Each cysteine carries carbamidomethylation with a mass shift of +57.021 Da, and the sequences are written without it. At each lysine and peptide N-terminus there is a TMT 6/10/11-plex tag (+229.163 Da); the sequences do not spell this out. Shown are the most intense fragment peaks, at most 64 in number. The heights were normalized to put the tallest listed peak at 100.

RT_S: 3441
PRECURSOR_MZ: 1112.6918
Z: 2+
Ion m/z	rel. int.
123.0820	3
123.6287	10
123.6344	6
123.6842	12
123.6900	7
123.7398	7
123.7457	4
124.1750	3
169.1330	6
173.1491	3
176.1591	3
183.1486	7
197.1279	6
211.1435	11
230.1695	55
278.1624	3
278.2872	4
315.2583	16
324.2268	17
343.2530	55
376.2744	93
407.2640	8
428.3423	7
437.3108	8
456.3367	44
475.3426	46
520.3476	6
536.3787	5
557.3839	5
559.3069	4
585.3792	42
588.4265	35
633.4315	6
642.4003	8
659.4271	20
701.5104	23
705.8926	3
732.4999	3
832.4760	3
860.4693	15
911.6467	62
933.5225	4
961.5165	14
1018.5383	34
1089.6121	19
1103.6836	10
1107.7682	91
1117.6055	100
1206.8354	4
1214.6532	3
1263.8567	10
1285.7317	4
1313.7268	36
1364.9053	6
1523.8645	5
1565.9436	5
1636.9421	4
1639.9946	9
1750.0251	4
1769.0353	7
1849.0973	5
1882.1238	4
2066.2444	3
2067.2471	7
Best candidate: LIEGW[Dioxidation]TGVPVPILLVK
Match confidence: fairly high
Alternatives: n/a
Modified residues: dioxidation on W5; Formula: C101[13C]8H180N20[15N]2O26; Calculated mass: 2223.3648 Da; Matched intensity: 90%; Measured neutral mass: 2223.369 Da
Ion assignments: 1117.6055 -> b8; 376.2744 -> y1; 1107.7682 -> y8; 911.6467 -> y6; 343.2530 -> b1; 230.1695 -> cleaved tag; 475.3426 -> y2; 456.3367 -> b2; 585.3792 -> b3; 1313.7268 -> b10; 588.4265 -> y3; 1018.5383 -> b7; 701.5104 -> y4; 1089.6121 -> a8; 324.2268 -> PIL internal; 315.2583 -> a1; 860.4693 -> b5; 961.5165 -> b6; 211.1435 -> PI internal; 1263.8567 -> y10; 1103.6836 -> precursor-H2O(2+); 1639.9946 -> y13; 642.4003 -> b4; 407.2640 -> PVPI internal; 437.3108 -> PILL internal; 183.1486 -> PI-CO internal; 428.3423 -> a2; 1769.0353 -> y14; 169.1330 -> VP-CO internal; 197.1279 -> VP internal; 633.4315 -> PVPILL internal; 520.3476 -> PVPIL internal; 1364.9053 -> y11; 536.3787 -> PILLV internal; 1523.8645 -> b12; 1565.9436 -> y12-NH3; 557.3839 -> a3; 1849.0973 -> b15; 933.5225 -> a6; 1285.7317 -> a10; 1636.9421 -> b13; 1750.0251 -> b14; 1206.8354 -> y9; 1882.1238 -> y15; 832.4760 -> a5; 1214.6532 -> b9

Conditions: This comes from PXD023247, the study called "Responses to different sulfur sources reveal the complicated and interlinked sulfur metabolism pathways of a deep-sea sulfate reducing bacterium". Derived from Oceanidesulfovibrio marinus. Recorded for this sample: run type: fraction series; strain: CS1; material: cells. Proteolysis was carried out with trypsin. For these measurements the instrument was Q Exactive Plus and fragmentation was done by HCD.